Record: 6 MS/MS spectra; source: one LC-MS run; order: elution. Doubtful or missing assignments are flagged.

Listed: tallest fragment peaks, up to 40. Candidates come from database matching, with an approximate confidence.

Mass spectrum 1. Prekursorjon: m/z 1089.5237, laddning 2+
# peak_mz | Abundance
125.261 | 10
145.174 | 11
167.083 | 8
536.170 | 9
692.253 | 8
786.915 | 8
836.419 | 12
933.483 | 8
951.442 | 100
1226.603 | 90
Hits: unidentified

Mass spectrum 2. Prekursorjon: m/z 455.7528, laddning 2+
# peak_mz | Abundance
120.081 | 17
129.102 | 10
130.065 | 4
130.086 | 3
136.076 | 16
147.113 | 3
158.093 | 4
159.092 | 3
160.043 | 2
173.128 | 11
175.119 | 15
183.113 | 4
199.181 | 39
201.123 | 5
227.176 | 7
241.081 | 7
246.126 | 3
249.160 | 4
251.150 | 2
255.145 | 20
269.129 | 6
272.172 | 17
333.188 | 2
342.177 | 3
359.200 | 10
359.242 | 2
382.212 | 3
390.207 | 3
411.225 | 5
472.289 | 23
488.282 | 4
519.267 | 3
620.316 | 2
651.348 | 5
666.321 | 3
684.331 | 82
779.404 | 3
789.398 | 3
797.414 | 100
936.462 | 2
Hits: {"ILD(-h2o)DLSPR": 0.45, "ILDD(-h2o)LSPR": 0.45}
Positional isomers that this scan does not fully resolve.
Ions assigned under the best match:
ion	m/z
y7	797.414
y6	684.331
a2	199.181
y4	472.289
y2-NH3	255.145
y2	272.172
y1	175.119
int. LS-CO	173.128
y3	359.200
b2	227.176
int. LS	201.123
y1-NH3	158.093
int. LS-H2O	183.113
y3-NH3	342.177
y7-H2O 2+	390.207
y6-H2O	666.321
y7-H2O	779.404

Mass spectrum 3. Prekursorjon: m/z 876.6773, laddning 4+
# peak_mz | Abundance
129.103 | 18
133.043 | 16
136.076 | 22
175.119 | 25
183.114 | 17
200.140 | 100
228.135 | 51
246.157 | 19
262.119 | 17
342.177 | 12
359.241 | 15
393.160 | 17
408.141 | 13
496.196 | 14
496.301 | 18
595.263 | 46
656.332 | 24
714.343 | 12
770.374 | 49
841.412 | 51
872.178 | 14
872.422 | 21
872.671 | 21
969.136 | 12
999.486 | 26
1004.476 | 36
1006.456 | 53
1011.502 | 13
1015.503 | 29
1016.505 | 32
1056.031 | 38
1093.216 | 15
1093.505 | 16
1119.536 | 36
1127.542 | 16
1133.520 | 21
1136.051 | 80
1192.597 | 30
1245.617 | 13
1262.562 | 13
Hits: unknown

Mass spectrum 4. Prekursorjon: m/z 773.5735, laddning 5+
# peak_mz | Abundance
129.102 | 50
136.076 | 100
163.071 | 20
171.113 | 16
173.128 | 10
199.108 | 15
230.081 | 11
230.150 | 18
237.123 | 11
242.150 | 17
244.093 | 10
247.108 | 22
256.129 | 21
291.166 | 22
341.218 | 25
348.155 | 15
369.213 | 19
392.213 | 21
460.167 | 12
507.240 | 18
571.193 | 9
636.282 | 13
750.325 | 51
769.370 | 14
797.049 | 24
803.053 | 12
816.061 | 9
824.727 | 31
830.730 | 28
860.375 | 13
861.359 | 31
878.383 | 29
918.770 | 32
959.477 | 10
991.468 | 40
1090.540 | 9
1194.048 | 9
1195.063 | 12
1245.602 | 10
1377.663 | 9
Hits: {"TPGIWLLHC(cam)HVTDHIHAGMETTYTVLQNEDTKSG selected as M+2": 0.90}
Ions assigned:
ion	m/z
immonium Y	136.076
y7	750.325
y9	991.468
y8-NH3	861.359
y8	878.383
a4	341.218
y3	291.166
y4	392.213
b3	256.129
y2	163.071
b4	369.213
int. TK	230.150
y5	507.240
int. LQ	242.150
a2	171.113
b2	199.108
b20 3+	769.370
y6	636.282
y8-H2O	860.375
int. NEDT	460.167
b21 3+	803.053
b21-H2O 2+	1195.063
int. NE	244.093
b16 2+	959.477
b22-H2O 2+	1245.602
y10	1090.540

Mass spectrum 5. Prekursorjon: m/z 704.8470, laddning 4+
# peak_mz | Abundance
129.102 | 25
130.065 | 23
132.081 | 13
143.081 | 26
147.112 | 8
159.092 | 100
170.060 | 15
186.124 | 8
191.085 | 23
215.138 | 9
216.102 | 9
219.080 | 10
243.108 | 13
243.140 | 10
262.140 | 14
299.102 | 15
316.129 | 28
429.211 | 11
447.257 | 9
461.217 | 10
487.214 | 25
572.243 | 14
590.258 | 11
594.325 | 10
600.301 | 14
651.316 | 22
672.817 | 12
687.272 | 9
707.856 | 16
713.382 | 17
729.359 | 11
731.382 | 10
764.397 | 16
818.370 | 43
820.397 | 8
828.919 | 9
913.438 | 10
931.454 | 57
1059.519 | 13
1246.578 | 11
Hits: no confident match

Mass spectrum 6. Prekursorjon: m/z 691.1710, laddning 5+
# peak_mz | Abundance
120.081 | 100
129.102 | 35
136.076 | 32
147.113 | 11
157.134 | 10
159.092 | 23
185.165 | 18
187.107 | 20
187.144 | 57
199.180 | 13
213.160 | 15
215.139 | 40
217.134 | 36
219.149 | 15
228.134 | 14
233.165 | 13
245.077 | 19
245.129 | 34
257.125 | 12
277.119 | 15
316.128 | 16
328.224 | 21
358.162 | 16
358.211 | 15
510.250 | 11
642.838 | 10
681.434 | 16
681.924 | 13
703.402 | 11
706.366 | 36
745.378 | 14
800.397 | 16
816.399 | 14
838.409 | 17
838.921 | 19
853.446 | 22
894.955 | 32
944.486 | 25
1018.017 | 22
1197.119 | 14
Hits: {"TLLVFEVQQPFLFVLWDQQHKFPVFMGR selected as M+2": 0.90}
Ions assigned:
ion	m/z
immonium F	120.081
a2	187.144
b2	215.139
y6	706.366
int. PF-CO	217.134
int. PF	245.129
y14 2+	894.955
y15 2+	944.486
immonium W	159.092
y7	853.446
y16 2+	1018.017
b3	328.224
int. LV-CO	185.165
y13 2+	838.409
int. PFL	358.211
int. LV	213.160
int. FE	277.119
int. VQ	228.134
y12 2+	745.378
int. QQ	257.125
b6	703.402
y4	510.250

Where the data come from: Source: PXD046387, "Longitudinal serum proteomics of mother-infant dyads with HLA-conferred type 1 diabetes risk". Taxonomy: Homo sapiens. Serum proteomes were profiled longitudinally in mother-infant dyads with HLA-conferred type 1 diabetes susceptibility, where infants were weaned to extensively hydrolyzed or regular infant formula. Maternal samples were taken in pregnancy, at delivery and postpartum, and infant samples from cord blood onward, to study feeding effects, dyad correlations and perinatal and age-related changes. Sample conditions: material: serum; clinical group: HLA-conferred type 1 diabetes risk; time: time of delivery. Enzyme: trypsin. The fragmentation method was HCD, and the measurements were made on Q Exactive HF.